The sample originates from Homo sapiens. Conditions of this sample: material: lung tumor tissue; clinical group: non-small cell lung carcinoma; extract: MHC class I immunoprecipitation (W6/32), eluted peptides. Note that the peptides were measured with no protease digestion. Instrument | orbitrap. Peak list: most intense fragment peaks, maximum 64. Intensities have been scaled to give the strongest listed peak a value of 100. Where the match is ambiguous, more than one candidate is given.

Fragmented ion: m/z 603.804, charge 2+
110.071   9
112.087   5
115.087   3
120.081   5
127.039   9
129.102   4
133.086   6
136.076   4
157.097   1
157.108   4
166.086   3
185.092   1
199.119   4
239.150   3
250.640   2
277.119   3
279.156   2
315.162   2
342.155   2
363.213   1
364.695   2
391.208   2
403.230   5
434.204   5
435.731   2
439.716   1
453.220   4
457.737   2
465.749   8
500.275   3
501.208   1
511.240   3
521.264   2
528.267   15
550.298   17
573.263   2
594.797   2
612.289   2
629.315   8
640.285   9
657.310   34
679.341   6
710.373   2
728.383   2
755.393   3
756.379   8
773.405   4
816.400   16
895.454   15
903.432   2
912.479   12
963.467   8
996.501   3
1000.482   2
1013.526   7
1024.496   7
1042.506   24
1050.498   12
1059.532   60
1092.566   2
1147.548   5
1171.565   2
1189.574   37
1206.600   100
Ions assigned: 166.086 -> y1, 550.298 -> y4, 679.341 -> y5, 816.400 -> y6, 963.467 -> y7, 1050.498 -> y8, 391.208 -> b3, 528.267 -> b4, 657.310 -> b5, 756.379 -> b6, 912.479 -> b7, 521.264 -> b8++, 277.119 -> y2-H2O, 434.204 -> y3-NH3, 511.240 -> b4-NH3, 640.285 -> b5-NH3, 895.454 -> b7-NH3, 1024.496 -> b8-NH3, 363.213 -> a3, 500.275 -> a4, 629.315 -> a5, 728.383 -> a6, 594.797 -> parent-H2O++, 1206.600 -> parent, 501.208 -> internal SFHE, 110.071 -> imm H, 112.087 -> imm R-NH3, 120.081 -> imm F
Sequences that fit:
1. RSFHEVREF [99%]
Chemical formula: C54H79N17O15
Monoisotopic mass: 1205.5942 Da
Matched intensity: 58%
Bonds covered: 8 of 8
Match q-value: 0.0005
Order not shown by the fragments: none